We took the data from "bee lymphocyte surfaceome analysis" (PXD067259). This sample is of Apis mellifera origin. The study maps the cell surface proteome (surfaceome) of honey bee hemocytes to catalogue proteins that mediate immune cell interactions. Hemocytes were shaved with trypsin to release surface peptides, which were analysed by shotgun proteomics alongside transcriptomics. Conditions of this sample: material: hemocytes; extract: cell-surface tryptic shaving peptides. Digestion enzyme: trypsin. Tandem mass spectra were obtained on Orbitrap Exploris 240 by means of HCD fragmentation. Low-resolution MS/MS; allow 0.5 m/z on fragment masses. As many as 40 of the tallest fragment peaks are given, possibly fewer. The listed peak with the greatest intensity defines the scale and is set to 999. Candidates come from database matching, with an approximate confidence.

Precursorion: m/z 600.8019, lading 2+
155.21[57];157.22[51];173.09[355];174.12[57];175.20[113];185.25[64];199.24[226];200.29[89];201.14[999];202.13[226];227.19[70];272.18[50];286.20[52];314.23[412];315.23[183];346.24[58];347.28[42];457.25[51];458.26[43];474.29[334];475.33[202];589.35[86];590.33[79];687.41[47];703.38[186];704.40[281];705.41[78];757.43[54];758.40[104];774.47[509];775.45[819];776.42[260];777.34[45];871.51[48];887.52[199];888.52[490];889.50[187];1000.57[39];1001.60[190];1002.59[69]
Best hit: AEIIANDQGNR
Confidence in the match: near certain, 99%
Elemental formula: C48H81N17O19
Calculated mass: 1199.5895 Da
Precursor mass error: -0.2 ppm
Intensity explained: 47%
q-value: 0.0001
Protein's organism: Apis mellifera
Neutral mass: 1199.589 Da
Stretches of unproven order: A1-E2, G9-N10
Fragment annotation:
157.22,y1-H2O
173.09,a2
175.20,y1
201.14,b2
272.18,y2-NH3
286.20,a3
314.23,b3
346.24,y3
457.25,y4-NH3
474.29,y4
589.35,y5
703.38,y6
757.43,y7-NH3
774.47,y7
887.52,y8
1000.57,y9